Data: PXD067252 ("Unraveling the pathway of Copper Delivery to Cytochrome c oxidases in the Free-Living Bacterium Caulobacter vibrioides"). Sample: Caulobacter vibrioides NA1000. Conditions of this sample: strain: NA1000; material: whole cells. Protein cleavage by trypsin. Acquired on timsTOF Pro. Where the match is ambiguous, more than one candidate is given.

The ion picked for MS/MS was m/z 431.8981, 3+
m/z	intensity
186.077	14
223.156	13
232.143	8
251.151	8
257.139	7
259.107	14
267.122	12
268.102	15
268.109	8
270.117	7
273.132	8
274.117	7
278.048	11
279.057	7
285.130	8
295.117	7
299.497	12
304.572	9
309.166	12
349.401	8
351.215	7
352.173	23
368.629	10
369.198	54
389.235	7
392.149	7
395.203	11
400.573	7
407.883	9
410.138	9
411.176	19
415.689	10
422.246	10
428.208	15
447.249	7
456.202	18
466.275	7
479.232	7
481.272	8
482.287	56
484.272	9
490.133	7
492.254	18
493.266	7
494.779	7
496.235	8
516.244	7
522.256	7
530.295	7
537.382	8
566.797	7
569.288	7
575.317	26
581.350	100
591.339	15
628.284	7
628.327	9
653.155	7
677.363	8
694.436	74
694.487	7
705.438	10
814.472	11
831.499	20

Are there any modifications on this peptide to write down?
The answer is no.

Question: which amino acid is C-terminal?
Arginine, R.

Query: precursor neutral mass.
The neutral mass is 1292.672 Da, from (m/z − 1.00728) × 3.

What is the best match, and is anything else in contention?
GSGNFHIVIHGR
Match confidence: 99%

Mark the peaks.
{"int HI-CO": 223.156, "y2": 232.143, "int HI": 251.151, "y3-NH3": 352.173, "y3": 369.198, "int GNFH": 456.202, "y8-NH3^2": 481.272, "y4": 482.287, "y10-NH3^2": 566.797, "y10^2": 575.317, "y5": 581.350, "y6": 694.436, "y7-NH3": 814.472, "y7": 831.499}